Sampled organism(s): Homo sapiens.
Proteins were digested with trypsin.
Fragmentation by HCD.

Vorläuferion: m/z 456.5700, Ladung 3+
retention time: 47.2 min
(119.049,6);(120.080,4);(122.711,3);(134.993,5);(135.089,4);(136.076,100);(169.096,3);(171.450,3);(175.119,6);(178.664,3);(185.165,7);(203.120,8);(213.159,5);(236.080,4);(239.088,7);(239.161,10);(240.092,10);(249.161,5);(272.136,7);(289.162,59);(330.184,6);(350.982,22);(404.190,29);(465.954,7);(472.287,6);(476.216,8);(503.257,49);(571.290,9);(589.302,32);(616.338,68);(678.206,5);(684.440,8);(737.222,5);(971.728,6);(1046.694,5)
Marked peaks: 175.119: y1 +R | 289.162: y2 +N | 404.190: y3 +D | 503.257: y4 +V | 616.338: y5 +L | 476.216: b4 | 589.302: b5 +L | 272.136: y2-NH3 | 571.290: b5-H2O | 185.165: int. LV-CO | 213.159: int. LV | 136.076: imm Y
Interpretation: M[Oxidation]SLQLYLVDNR
Probability correct: 0.99
Modifications: oxidation on M1
Formula: C59H98N16O19S
Protein: 5'-AMP-activated protein kinase catalytic subunit alpha-2 (PRKAA2, P54646)
Protein's organism: Homo sapiens
Precursor neutral mass: 1366.688 Da